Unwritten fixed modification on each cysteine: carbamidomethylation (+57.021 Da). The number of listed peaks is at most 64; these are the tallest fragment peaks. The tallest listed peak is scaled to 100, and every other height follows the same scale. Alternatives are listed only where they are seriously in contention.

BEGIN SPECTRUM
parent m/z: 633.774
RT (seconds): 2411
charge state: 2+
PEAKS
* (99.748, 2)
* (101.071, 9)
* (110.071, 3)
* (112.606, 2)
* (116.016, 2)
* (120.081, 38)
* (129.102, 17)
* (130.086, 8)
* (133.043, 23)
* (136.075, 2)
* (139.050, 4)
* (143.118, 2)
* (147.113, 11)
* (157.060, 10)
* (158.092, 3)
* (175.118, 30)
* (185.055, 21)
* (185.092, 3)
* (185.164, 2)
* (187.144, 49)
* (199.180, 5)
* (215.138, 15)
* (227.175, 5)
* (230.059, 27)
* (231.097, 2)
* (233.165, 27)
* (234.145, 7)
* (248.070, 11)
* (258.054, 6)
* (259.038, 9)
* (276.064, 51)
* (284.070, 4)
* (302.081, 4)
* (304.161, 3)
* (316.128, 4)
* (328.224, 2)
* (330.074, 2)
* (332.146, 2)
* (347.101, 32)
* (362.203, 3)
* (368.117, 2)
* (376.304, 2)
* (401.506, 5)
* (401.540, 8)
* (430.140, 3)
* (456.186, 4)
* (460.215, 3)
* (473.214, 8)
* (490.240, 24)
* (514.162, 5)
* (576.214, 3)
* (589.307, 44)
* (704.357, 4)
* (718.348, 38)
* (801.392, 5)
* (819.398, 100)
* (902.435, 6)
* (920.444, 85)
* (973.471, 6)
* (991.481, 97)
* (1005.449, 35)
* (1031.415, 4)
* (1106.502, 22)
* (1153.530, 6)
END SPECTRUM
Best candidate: CDATTEVWER
Confidence: confident, 99%
Alternatives: none
Modifications: only the fixed ones; Chemical formula: C52H79N15O20S; Theoretical neutral mass: 1265.5347 Da; Share of listed intensity explained: 62%; Backbone bonds with an ion: 9 of 9; Precursor neutral mass: 1265.533 Da; Order not shown by the fragments: none
Fragment matches: 133.043 a1, 158.092 y1-NH3, 175.118 y1, 231.097 internal TE, 248.070 a2, 258.054 b2-H2O, 276.064 b2, 304.161 y2, 316.128 internal WE, 332.146 internal TTE, 347.101 b3, 430.140 b4-H2O, 473.214 y3-NH3, 490.240 y3, 589.307 y4, 718.348 y5, 801.392 y6-H2O, 819.398 y6, 902.435 y7-H2O, 920.444 y7, 973.471 y8-H2O, 991.481 y8, 1106.502 y9

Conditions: The specimen is from Schistosoma mansoni. Recorded for this sample: material: esophageal fragment of adult worm; time: adult, 45 days after mouse infection. Enzymatic digestion was performed using trypsin. The data come from Q Exactive HF.